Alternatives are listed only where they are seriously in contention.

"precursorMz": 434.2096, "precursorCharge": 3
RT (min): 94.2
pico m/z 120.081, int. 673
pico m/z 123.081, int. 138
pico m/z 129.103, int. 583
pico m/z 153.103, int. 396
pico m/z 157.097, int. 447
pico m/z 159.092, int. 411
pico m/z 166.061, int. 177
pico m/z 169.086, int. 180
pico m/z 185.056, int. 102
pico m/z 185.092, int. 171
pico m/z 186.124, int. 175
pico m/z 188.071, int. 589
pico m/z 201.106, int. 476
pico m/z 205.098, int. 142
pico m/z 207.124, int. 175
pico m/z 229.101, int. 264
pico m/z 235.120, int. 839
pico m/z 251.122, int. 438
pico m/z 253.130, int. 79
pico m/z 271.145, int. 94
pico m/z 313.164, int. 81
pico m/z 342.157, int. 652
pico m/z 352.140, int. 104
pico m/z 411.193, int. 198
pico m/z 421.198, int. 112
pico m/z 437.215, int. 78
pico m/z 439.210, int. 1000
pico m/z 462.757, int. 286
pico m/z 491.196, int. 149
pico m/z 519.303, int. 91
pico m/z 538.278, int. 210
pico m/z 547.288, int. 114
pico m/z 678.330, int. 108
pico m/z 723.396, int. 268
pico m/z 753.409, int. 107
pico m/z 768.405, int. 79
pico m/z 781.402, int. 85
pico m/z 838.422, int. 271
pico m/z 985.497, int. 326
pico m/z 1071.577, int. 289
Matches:
#1 SPMFDGKVPHW (0.99)
Molecular formula: C61H85N15O15S
Monoisotopic mass: 1299.6070 Da
Mass error: -0.0 ppm
Matched intensity: 61%
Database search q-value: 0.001
Protein: Poly [ADP-ribose] polymerase 1 (PARP1, P09874)
Protein's organism: Homo sapiens
Neutral mass: 1299.607 Da
Order not shown by the fragments: S1-P2, G6-K7
Assignments: {"205.10": "y1", "342.16": "y2", "439.21": "y3", "538.28": "y4", "723.40": "y6", "838.42": "y7", "985.50": "y8", "185.09": "b2", "421.20": "y3-18", "157.10": "a2", "186.12": "GK internal", "201.11": "PM-28 internal", "207.12": "PH-28 internal", "229.10": "PM internal", "235.12": "PH internal", "491.20": "PMFD internal", "120.08": "F immonium", "159.09": "W immonium"}

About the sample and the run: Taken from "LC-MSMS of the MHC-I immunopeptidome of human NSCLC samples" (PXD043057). The biological material was derived from Homo sapiens. These are peptides measured without any protease digest. Run on orbitrap.